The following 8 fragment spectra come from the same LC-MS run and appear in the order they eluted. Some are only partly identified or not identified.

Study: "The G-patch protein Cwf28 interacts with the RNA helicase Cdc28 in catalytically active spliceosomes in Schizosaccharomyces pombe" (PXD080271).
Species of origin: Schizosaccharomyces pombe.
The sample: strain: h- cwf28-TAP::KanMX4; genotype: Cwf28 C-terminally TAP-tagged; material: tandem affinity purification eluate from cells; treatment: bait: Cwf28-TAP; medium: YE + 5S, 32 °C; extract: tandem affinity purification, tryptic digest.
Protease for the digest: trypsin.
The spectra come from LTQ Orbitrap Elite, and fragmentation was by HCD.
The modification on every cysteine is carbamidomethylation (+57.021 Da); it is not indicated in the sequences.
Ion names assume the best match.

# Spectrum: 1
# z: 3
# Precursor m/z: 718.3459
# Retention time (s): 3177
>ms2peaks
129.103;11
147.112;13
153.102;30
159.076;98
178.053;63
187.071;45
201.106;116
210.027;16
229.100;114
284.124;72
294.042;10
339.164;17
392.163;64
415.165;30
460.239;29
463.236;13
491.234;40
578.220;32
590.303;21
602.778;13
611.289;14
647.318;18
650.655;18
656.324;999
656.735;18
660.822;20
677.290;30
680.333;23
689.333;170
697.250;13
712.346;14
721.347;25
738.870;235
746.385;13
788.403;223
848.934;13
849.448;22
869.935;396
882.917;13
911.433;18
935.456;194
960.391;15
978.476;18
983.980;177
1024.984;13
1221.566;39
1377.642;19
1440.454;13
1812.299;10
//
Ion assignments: 129.103: y1-H2O | 147.112: y1 | 159.076: a2 | 187.071: b2 | 201.106: internal-PM-CO | 229.100: internal-PM | 284.124: b3 | 392.163: internal-PMY | 415.165: b4 | 460.239: y4 | 491.234: internal-PMYV | 578.220: b5 | 590.303: internal-PMYVV | 602.778: y10-NH3^2 | 611.289: y10^2 | 647.318: internal-PMYVVG | 656.324: y17^3 | 660.822: y11^2 | 677.290: b6 | 680.333: y12-H2O^2 | 689.333: y12^2 | 712.346: precursor-H2O^3 | 721.347: y6 | 738.870: y13^2 | 788.403: y14^2 | 849.448: y7 | 869.935: y15^2 | 935.456: y16^2 | 978.476: y8 | 983.980: y17^2 | 1221.566: y10 | 1377.642: y12
Ranking:
  DAPMYVVGVNEEKFNPSEK	99%
Error: +0.6 ppm
Residues the ladder does not order: D1-A2, N10-E11, F14-N15, P16-E18

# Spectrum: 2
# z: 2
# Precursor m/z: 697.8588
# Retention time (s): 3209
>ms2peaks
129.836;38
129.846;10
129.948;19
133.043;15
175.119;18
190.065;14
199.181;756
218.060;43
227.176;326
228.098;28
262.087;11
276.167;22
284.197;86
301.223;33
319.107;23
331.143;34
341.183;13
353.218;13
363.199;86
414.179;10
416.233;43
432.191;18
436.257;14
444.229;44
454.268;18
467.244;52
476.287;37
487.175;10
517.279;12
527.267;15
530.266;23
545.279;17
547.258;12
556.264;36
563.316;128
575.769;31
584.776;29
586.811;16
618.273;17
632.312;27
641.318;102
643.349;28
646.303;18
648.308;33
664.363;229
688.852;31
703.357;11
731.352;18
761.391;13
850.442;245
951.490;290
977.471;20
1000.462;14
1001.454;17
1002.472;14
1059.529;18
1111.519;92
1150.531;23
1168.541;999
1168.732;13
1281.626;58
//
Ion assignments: 133.043: immonium C(cam) | 175.119: y1 | 190.065: internal-GC-CO | 199.181: a2 | 218.060: internal-GC | 227.176: b2 | 262.087: internal-CT | 276.167: y2 | 284.197: b3 | 319.107: internal-GCT | 331.143: internal-IGC | 363.199: y3 | 416.233: a4 | 432.191: internal-IGCT | 444.229: b4 | 467.244: y8-H2O^2 | 476.287: y4 | 517.279: a5 | 527.267: b5-H2O | 545.279: b5 | 547.258: y9-H2O^2 | 556.264: y9^2 | 563.316: y5 | 575.769: y10-H2O^2 | 584.776: y10^2 | 632.312: y11-H2O^2 | 641.318: y11^2 | 664.363: y6 | 688.852: precursor-H2O^2 | 703.357: a6 | 731.352: b6 | 850.442: y7 | 951.490: y8 | 1111.519: y9 | 1150.531: y10-H2O | 1168.541: y10 | 1281.626: y11
Ranking:
  IIGCTWTSLSTR	99%
Error: +0.5 ppm
Residues the ladder does not order: none

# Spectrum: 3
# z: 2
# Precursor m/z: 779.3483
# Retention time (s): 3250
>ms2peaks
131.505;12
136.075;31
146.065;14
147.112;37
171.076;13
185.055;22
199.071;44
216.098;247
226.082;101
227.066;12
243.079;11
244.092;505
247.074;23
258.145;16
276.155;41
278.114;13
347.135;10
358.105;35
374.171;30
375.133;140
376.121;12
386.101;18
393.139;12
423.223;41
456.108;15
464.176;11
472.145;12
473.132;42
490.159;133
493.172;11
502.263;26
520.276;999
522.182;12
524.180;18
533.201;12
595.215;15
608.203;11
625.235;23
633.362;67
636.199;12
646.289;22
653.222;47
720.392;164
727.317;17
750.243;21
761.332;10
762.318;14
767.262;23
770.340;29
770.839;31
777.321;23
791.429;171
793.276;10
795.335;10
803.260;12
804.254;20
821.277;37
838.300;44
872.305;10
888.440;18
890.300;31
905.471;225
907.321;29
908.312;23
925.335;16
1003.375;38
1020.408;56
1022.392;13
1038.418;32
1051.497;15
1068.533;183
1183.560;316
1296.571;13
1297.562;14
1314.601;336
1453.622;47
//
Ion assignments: 136.075: immonium Y | 147.112: y1 | 216.098: a2 | 226.082: b2-H2O | 227.066: b2-NH3 | 244.092: b2 | 247.074: internal-MD | 258.145: y2-H2O | 276.155: y2 | 278.114: internal-YN | 347.135: a3 | 358.105: b3-NH3 | 374.171: internal-PFE | 375.133: b3 | 393.139: internal-DYN | 423.223: y3 | 464.176: internal-DYNA | 472.145: b4-H2O | 473.132: b4-NH3 | 490.159: b4 | 502.263: y4-H2O | 520.276: y4 | 524.180: internal-MDYN | 633.362: y5 | 636.199: b5-NH3 | 653.222: b5 | 720.392: y6 | 750.243: b6-NH3 | 767.262: b6 | 770.340: precursor-H2O^2 | 770.839: precursor-NH3^2 | 791.429: y7 | 821.277: b7-NH3 | 838.300: b7 | 888.440: y8-NH3 | 905.471: y8 | 907.321: b8-H2O | 908.312: b8-NH3 | 925.335: b8 | 1020.408: b9-H2O | 1038.418: b9 | 1068.533: y9 | 1183.560: y10 | 1314.601: y11
Ranking:
  NEMDYNASIPFEK	99%
Error: +0.2 ppm
Residues the ladder does not order: N1-E2

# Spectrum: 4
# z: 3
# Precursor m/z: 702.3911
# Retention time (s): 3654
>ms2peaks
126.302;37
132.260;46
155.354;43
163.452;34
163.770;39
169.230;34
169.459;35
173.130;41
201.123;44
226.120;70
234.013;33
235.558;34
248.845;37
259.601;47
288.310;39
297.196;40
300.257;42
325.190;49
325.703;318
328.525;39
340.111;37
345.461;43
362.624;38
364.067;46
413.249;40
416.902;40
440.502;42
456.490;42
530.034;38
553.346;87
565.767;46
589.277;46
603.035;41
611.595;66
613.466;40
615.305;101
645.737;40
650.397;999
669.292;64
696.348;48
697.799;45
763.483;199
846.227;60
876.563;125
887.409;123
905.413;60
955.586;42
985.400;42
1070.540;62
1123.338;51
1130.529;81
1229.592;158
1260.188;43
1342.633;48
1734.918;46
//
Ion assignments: 173.130: a2 | 201.123: b2 | 226.120: internal-PAG | 325.703: y6^2 | 553.346: y5 | 650.397: y6 | 763.483: y7 | 876.563: y8 | 887.409: b9-H2O | 905.413: b9 | 1130.529: b12 | 1229.592: b13
Ranking:
  SITDQSSSVPAGVILPPPAIR	90%
Error: -0.6 ppm
Residues the ladder does not order: S1-I2, T3-V9, P10-G12, P17-R21

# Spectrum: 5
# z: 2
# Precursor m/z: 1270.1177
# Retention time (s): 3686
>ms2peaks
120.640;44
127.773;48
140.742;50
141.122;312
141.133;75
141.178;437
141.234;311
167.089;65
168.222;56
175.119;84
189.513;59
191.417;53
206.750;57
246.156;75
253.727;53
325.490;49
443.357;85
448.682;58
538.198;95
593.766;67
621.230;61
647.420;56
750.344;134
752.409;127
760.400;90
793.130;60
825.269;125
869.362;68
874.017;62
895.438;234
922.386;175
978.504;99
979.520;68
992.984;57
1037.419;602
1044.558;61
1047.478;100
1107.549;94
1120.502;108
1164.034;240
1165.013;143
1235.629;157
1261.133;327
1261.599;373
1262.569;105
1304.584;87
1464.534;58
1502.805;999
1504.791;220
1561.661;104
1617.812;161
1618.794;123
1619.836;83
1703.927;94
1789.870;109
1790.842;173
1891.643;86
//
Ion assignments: 175.119: y1 | 246.156: y2 | 750.344: b7 | 760.400: y6 | 895.438: y16^2 | 922.386: b9 | 978.504: y8 | 1037.419: b10 | 1107.549: y9 | 1120.502: y20^2 | 1164.034: y21^2 | 1235.629: y10 | 1261.133: precursor-H2O^2 | 1261.599: precursor-NH3^2 | 1304.584: b13 | 1502.805: y13 | 1617.812: y14 | 1789.870: y16
Ranking:
  LVSFGMDGDDPAVKEFAHTLYAR	90%
Error: -0.2 ppm
Residues the ladder does not order: L1-V2, F4-D7, G8-D9, P11-V13, F16-A17, H18-Y21

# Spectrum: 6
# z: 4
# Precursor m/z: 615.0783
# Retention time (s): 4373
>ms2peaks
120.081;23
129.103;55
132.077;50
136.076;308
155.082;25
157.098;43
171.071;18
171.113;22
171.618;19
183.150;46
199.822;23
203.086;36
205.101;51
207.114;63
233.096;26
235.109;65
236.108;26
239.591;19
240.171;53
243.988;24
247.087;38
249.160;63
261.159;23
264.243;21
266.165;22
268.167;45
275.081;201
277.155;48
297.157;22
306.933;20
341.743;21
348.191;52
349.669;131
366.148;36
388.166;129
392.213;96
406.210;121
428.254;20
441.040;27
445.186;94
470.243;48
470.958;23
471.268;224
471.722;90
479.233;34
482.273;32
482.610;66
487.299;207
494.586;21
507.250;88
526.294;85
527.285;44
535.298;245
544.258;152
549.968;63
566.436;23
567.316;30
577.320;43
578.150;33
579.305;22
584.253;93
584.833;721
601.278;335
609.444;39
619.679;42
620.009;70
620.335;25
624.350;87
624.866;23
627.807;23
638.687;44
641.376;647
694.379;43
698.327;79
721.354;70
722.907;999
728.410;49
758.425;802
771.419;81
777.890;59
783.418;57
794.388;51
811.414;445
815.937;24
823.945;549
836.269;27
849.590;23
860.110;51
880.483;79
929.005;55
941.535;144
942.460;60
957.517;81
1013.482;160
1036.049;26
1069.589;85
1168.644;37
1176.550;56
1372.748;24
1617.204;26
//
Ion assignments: 120.081: immonium F | 129.103: y1-H2O | 136.076: immonium Y | 155.082: internal-GP | 157.098: internal-GV | 171.113: internal-IG | 203.086: internal-MA | 207.114: internal-AY-CO | 235.109: internal-AY | 247.087: a2 | 249.160: internal-YL-CO | 261.159: internal-LF | 268.167: internal-GPI | 275.081: b2 | 277.155: internal-YL | 348.191: internal-AYL | 366.148: internal-MAY | 388.166: b3 | 445.186: b4 | 471.268: y8^2 | 479.233: internal-IMAY | 482.273: y12^3 | 487.299: y4 | 526.294: y9-H2O^2 | 535.298: y9^2 | 544.258: b5 | 584.253: b6-NH3 | 584.833: y10^2 | 601.278: b6 | 619.679: y16^3 | 620.009: y16^3 isotope | 624.350: y5 | 638.687: y17^3 | 641.376: y11^2 | 698.327: b7 | 722.907: y12^2 | 728.410: y20^3 | 758.425: y13^2 | 771.419: y6 | 783.418: a8 | 794.388: b8-NH3 | 811.414: b8 | 823.945: y14^2 | 880.483: y15^2 | 929.005: y16^2 | 941.535: y8 | 942.460: b9 | 957.517: y17^2 | 1013.482: b10 | 1069.589: y9 | 1168.644: y10 | 1176.550: b11
Ranking:
  NCIGVGPIMAYLVQGLFHPSRK	99%
Error: +0.8 ppm
Residues the ladder does not order: N1-C2, G15-L16, P19-K22

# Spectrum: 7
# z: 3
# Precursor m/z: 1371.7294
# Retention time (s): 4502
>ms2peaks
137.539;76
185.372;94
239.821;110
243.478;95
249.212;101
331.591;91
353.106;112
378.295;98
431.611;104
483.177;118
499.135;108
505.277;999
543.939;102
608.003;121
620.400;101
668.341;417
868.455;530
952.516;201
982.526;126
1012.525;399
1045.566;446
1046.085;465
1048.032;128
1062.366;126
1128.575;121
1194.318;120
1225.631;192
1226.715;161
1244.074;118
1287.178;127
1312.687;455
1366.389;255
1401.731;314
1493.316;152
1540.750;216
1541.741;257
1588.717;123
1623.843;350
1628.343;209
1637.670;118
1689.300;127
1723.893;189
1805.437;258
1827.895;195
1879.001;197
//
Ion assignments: 505.277: y4 | 668.341: y5 | 868.455: y7 | 1012.525: y18^2 | 1045.566: b19^2 | 1048.032: y19^2 | 1225.631: y22^2 | 1312.687: y11 | 1493.316: b28^2 | 1540.750: y13 | 1541.741: y13 isotope | 1723.893: y15-NH3 | 1827.895: y16
Ranking:
  LIMPEKFPAPTPLLDLQNAPVSSLNNPSFISLYPNFK	90%
Error: -0.8 ppm
Residues the ladder does not order: L1-D15, L16-N18, P20-V21, S22-L24, P27-S28, F29-I30, S31-L32, P34-K37

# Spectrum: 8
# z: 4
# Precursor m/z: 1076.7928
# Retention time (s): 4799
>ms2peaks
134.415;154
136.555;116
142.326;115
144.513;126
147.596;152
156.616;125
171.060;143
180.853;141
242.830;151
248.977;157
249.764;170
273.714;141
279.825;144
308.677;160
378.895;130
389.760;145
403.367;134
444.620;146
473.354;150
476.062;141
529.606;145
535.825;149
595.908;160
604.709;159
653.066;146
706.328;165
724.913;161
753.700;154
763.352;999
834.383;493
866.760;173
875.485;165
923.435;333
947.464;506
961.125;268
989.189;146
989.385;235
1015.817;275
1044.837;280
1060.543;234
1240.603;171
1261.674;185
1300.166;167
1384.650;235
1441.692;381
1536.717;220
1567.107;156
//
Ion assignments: 706.328: y6 | 763.352: y7 | 834.383: y8 | 923.435: b24^3 | 947.464: y9 | 961.125: b25^3 | 1060.543: y10 | 1384.650: b24^2
Ranking:
  LPDHMAPMESINQILWKPTFETMGLYSLLIAGEDTSVR	60%